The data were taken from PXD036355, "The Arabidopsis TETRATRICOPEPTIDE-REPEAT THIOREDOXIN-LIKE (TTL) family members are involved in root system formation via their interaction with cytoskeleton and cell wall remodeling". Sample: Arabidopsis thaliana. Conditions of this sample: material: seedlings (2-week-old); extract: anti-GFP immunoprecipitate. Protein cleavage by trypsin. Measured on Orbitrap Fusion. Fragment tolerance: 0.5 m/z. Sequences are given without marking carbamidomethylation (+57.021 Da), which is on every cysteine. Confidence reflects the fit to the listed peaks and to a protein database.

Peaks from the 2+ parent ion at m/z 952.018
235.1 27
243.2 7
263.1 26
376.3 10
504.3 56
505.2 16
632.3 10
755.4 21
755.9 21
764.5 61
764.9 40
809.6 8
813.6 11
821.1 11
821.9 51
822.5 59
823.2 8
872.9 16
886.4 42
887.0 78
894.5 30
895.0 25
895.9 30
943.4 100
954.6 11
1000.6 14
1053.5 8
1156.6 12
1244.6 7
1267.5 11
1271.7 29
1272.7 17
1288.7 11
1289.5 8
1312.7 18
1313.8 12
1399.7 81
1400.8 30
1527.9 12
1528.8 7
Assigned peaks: a2 (235.1), y2-H2O (243.2), b2 (263.1), y3 or b3 (376.3), y4 (504.3), y4 iso1 (505.2), y5 (632.3), y14-H2O^2 or b14-H2O^2 (755.4), y14^2 or b14^2 (764.5), y15^2 (821.1), b15^2 (821.9), b16^2 or b8-NH3 (886.4), y16^2 (894.5), precursor-H2O^2 (943.4), y9 or b9 (1000.6), y10 (1156.6), b12 (1271.7), b12 iso1 (1272.7), y12 (1312.7), y12 iso1 (1313.8), b13 (1399.7), b13 iso1 (1400.8), y14 or b14 (1527.9)
Match: DFLSQGVRPSALKKDEL
Match probability: 99%
Formula: C84H139N23O27; Bonds covered: 7 of 16; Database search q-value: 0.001; Order taken from the database: L3-Q5, G6-V7, R8-L12, K14-D15, E16-L17